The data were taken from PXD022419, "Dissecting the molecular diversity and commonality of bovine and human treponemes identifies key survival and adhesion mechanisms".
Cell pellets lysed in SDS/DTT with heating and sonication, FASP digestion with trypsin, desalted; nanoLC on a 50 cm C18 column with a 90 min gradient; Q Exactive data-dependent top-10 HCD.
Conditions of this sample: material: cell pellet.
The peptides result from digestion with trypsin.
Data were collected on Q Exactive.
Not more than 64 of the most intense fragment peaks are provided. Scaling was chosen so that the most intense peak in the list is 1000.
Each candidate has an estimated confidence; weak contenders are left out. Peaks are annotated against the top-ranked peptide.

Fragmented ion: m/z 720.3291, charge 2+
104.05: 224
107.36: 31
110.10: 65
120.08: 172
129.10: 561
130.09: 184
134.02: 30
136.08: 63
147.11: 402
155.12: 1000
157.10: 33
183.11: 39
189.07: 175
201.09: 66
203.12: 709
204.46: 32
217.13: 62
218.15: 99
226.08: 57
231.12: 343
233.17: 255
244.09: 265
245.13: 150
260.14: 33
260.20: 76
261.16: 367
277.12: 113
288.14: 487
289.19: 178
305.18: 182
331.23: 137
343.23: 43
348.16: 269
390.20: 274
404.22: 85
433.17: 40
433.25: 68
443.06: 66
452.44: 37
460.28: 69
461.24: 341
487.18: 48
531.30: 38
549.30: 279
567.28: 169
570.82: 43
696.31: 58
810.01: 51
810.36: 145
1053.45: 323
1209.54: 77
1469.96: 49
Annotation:
104.05 → M immonium
129.10 → y1-H2O+
130.09 → y1-NH3+
136.08 → Y immonium
147.11 → y1+
203.12 → a2+
218.15 → y2+
231.12 → b2+
260.14 → a3+
288.14 → b3+
289.19 → y3+
404.22 → y4+
487.18 → int(NENE)
567.28 → y5+
810.36 → y7+
1053.45 → y9+
1209.54 → y11+
Assignment: VMGVNENEYDAAK - very high, 99%
Error: +2.6 ppm; Bonds covered: 9 of 12; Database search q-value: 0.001; Measured neutral mass: 1438.644 Da; Stretches of unproven order: V1-M2, N5-E6, N7-E8